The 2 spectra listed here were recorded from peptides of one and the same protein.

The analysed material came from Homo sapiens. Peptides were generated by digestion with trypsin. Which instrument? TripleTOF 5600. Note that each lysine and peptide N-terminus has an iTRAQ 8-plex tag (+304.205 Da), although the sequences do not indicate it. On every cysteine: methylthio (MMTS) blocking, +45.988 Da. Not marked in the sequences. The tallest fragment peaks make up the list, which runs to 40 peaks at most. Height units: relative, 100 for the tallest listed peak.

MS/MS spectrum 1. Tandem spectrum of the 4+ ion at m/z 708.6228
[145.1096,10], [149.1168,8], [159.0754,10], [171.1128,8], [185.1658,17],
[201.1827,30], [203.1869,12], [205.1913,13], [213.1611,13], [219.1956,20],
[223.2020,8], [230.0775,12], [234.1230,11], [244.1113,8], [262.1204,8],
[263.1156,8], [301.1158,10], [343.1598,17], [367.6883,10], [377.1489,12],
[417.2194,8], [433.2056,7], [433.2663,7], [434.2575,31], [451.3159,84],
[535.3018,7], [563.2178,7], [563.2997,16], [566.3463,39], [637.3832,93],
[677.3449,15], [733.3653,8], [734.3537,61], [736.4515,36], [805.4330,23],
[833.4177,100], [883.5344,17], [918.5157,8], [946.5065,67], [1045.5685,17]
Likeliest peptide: EENGVLVLNDANFDNFVADK
Reliability: secure
Assigned peaks: 171.1128 -> int VA | 185.1658 -> int VL-CO | 213.1611 -> int VL | 230.0775 -> int ND | 234.1230 -> int NF-CO | 262.1204 -> int NF | 301.1158 -> int ENG | 343.1598 -> int LND | 377.1489 -> int NFD | 433.2056 -> int FVAD | 433.2663 -> y5-H2O²⁺ | 434.2575 -> b1 | 451.3159 -> y1 | 535.3018 -> a2 | 563.2997 -> b2 | 566.3463 -> y2 | 637.3832 -> y3 | 677.3449 -> b3 | 734.3537 -> b4 | 736.4515 -> y4 | 805.4330 -> a5 | 833.4177 -> b5 | 883.5344 -> y5 | 918.5157 -> a6 | 946.5065 -> b6 | 1045.5685 -> b7

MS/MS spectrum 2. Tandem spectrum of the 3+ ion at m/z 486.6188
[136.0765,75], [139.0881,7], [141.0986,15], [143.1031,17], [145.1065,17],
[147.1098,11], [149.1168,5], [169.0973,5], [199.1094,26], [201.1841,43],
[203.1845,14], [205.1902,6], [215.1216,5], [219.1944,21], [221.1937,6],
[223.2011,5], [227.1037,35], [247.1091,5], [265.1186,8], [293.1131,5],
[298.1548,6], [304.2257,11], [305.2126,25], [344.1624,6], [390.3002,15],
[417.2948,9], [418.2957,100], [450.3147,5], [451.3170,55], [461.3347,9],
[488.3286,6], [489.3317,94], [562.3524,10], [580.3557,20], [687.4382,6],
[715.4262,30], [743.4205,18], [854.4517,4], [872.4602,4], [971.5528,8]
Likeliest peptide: LAPEYEK
Reliability: secure
Assigned peaks: 136.0765 -> immonium Y | 169.0973 -> int AP | 227.1037 -> int PE | 265.1186 -> int EY-CO | 293.1131 -> int EY | 305.2126 -> tag ion | 390.3002 -> a1 | 418.2957 -> b1 | 451.3170 -> y1 | 461.3347 -> a2 | 489.3317 -> b2 | 562.3524 -> y2-H2O | 580.3557 -> y2 | 715.4262 -> b4 | 743.4205 -> y3 | 854.4517 -> y4-H2O | 872.4602 -> y4

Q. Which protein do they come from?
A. Protein disulfide-isomerase A4 (PDIA4, P13667).

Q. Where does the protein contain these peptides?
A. EENGVLVLNDANFDNFVADK (60-79), LAPEYEK (212-218).

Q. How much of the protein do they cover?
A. 4% of the protein: 27 of 645 residues.